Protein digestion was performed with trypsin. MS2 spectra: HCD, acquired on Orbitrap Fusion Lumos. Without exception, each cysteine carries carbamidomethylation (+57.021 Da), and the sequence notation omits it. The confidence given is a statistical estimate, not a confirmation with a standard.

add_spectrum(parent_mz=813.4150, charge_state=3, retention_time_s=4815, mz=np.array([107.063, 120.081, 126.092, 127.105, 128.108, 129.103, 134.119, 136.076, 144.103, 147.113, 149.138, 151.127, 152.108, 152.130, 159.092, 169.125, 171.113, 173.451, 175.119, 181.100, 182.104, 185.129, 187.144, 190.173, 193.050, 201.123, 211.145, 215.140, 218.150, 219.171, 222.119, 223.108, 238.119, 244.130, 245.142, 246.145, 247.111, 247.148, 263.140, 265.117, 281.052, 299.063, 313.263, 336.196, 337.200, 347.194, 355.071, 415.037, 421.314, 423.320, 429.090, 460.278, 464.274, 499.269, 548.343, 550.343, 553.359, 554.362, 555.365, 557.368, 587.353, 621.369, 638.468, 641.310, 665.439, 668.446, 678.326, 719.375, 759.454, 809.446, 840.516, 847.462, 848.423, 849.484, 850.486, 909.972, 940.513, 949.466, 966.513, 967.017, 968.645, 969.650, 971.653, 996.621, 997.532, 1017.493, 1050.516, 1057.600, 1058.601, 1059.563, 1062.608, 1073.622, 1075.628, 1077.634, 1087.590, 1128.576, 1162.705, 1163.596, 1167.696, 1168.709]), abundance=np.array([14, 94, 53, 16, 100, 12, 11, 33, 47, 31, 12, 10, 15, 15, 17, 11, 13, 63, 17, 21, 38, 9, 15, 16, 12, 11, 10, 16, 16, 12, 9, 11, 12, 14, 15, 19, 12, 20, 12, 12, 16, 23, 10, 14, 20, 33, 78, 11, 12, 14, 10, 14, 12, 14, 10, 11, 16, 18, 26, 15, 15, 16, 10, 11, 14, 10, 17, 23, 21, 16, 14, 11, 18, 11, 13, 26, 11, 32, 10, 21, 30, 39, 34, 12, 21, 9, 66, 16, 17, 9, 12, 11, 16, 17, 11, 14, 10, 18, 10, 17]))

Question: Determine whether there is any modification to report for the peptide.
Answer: No, none.

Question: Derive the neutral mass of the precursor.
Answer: 2437.223 Da [(m/z − 1.00728) × 3].

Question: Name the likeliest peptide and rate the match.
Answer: VALENAASIAGMFLTTECVIAEK, 0.98

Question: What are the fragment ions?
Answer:
* 120.081 = F immonium
* 1050.516 = y9
* 347.194 = y3
* 949.466 = y8
* 147.113 = y1
* 719.375 = y6
* 997.532 = b11
* 848.423 = y7
* 1163.596 = y10
* 1128.576 = b12
* 460.278 = y4
* 171.113 = b2
* 129.103 = y1-H2O
* 940.513 = b10